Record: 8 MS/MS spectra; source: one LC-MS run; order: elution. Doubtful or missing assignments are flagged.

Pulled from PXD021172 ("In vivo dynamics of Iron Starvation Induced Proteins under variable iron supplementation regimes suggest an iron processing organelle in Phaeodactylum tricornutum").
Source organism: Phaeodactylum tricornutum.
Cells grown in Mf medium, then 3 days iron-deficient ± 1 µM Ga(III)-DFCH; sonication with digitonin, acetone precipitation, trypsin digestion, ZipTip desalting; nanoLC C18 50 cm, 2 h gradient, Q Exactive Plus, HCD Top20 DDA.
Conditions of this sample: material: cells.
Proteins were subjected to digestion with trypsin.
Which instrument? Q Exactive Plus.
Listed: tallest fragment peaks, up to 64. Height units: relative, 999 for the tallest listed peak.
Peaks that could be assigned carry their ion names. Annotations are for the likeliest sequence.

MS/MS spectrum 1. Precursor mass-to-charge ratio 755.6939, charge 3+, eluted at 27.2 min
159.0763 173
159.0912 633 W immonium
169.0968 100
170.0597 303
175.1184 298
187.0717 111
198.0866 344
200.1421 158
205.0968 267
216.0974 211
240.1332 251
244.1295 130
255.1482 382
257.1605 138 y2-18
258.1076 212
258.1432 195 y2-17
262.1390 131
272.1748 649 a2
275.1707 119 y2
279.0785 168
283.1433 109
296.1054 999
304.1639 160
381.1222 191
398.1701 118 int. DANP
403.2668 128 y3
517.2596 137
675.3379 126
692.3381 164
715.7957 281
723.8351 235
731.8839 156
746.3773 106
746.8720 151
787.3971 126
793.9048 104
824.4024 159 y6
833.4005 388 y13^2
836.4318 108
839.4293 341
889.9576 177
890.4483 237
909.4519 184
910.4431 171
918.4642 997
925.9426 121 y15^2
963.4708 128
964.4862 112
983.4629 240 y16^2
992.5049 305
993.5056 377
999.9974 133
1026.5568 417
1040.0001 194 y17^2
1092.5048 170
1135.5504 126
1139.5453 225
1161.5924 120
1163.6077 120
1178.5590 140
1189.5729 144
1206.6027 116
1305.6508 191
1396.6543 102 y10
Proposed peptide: WLDANPTAEKE(cam)EYEEKQK (10%) or WLDANPTAEKEE(cam)YEEKQK (10%) or WLDANPTAE(cam)KEEYEEKQK (10%) or another sequence or form (70%)
The doubt is over which residue is modified.

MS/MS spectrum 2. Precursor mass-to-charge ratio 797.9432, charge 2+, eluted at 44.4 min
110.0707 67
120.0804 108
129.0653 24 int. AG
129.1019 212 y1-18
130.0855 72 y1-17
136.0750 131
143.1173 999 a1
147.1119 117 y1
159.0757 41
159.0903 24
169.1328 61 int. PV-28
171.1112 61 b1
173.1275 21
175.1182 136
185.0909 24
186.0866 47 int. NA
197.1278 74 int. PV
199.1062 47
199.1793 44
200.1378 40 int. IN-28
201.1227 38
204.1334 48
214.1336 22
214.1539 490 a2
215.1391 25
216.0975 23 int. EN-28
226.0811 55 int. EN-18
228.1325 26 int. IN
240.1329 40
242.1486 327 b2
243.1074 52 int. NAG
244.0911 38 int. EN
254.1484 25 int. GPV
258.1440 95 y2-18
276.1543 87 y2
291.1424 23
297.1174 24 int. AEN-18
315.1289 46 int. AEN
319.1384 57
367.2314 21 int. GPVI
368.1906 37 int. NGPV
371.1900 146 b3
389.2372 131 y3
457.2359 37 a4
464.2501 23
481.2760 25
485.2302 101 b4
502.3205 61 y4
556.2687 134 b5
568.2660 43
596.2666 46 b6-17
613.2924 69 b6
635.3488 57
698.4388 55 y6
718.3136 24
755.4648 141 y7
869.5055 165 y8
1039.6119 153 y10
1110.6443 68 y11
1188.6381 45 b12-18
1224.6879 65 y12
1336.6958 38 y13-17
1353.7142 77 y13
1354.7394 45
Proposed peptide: (cam)-IAENAGINGPVIIEK (85%) or another sequence or form (15%)

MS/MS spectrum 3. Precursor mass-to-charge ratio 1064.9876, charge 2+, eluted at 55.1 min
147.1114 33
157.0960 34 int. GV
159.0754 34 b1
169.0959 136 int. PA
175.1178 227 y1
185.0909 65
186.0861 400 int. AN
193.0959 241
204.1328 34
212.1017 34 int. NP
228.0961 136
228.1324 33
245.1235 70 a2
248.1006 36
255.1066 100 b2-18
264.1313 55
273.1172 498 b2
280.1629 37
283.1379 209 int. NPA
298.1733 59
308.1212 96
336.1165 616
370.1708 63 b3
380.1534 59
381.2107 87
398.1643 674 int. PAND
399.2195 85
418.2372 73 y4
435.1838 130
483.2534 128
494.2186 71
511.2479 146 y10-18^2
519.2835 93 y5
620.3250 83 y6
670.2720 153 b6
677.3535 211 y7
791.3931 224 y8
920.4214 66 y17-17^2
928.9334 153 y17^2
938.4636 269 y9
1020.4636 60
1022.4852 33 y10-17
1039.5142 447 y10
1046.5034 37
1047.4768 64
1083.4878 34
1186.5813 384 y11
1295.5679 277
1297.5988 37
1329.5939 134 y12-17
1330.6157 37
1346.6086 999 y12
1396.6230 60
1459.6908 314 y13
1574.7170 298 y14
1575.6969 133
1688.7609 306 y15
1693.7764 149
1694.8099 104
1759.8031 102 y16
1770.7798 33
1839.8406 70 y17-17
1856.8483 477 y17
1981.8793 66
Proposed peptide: (cam)-TNPANDIC(cam)FTFNGTTSGVR (80%) or another sequence or form (20%)

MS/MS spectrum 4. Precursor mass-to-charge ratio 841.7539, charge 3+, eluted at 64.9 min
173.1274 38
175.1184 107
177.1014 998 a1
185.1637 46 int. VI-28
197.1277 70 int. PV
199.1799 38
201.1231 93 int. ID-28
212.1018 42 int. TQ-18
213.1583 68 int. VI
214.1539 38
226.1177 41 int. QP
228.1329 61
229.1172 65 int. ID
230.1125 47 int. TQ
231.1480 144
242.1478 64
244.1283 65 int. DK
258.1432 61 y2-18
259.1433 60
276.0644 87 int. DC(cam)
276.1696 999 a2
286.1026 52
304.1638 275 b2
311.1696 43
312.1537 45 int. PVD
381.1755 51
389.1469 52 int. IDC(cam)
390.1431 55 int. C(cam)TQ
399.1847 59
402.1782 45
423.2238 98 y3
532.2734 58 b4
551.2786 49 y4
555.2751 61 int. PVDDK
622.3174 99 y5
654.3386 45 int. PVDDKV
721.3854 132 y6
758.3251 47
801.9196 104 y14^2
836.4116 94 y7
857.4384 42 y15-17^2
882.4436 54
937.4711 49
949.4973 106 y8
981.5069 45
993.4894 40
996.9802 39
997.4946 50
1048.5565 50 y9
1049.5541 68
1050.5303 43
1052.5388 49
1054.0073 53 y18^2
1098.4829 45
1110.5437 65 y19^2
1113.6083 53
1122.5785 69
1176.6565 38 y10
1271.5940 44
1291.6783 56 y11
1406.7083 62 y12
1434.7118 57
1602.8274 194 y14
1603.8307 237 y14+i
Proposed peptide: (cam)-FVIDC(cam)TQPVDDKVLDVAQFEK (70%) or another sequence or form (30%)

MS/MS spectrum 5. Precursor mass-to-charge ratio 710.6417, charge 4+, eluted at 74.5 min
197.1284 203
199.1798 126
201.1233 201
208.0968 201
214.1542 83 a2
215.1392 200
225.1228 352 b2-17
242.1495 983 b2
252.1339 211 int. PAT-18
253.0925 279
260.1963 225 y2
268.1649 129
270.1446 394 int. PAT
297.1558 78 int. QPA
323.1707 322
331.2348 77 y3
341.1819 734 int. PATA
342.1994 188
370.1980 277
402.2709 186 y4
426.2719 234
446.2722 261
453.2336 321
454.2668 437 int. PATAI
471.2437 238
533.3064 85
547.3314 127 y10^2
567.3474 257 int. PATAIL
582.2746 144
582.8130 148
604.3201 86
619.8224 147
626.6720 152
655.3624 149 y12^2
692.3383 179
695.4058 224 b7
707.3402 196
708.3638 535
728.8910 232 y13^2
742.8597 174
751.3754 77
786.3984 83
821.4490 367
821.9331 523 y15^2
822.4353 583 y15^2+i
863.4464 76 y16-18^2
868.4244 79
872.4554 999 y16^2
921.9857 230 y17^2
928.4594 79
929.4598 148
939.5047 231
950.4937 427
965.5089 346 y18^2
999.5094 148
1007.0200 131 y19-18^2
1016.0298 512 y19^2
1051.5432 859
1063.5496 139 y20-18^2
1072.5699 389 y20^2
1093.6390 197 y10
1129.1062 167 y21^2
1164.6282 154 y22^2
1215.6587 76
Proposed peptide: LQPATAILTSVTGEFTDVGRHEIAALK isolated at M+1 (99%)

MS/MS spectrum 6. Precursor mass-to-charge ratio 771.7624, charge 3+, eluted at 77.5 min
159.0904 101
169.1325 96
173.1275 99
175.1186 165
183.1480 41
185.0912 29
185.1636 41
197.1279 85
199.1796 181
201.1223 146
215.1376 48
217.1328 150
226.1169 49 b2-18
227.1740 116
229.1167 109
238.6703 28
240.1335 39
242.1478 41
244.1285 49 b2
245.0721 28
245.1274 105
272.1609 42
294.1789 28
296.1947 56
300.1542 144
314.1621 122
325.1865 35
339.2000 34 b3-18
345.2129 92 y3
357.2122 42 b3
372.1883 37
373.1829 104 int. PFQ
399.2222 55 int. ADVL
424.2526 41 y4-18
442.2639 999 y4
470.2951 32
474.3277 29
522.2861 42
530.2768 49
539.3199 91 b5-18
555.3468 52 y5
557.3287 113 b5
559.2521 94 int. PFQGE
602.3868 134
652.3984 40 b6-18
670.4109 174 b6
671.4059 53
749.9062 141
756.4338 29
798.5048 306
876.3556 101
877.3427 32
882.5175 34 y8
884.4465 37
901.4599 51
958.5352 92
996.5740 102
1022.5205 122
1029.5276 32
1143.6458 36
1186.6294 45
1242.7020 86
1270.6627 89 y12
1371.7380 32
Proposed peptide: DKISLIPFQGEMADVLLPPTK isolated at M+1 (90%)

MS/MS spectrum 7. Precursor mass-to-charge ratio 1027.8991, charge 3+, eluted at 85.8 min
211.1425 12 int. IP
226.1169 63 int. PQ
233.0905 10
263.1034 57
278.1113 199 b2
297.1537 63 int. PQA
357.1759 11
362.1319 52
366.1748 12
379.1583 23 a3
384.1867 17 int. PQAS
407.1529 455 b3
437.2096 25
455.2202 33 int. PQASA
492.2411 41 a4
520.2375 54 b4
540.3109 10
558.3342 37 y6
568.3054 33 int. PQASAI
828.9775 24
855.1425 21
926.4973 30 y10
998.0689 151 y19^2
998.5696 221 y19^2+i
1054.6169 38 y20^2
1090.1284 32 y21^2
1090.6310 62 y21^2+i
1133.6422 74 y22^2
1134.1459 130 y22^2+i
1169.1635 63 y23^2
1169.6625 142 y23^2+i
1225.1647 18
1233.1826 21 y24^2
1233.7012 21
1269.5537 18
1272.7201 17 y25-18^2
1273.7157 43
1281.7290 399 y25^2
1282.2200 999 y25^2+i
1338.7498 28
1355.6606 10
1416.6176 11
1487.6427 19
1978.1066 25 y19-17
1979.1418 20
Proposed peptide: (cam)-YGEIPQASAIPLEYLALLRPAAEGAAALR (35%) or another sequence or form (65%)

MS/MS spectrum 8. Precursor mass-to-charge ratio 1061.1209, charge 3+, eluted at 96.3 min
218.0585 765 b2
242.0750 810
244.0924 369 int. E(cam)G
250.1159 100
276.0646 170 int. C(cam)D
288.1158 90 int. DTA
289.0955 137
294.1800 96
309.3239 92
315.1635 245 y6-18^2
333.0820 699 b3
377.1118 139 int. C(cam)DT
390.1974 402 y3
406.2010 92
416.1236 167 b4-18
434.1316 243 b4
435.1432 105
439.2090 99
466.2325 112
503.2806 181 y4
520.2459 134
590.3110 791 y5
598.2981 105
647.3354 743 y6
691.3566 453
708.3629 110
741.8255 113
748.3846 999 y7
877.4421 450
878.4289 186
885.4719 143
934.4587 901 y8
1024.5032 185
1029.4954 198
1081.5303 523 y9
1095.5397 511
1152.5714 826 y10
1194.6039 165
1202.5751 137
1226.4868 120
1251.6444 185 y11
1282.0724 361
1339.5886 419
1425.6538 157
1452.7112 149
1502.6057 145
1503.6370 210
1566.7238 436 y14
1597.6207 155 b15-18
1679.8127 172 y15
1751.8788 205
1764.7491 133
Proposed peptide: GC(cam)DTADC(cam)NDDAVHALDEAVAFWTGSLE(cam)GK (70%) or another sequence or form (30%)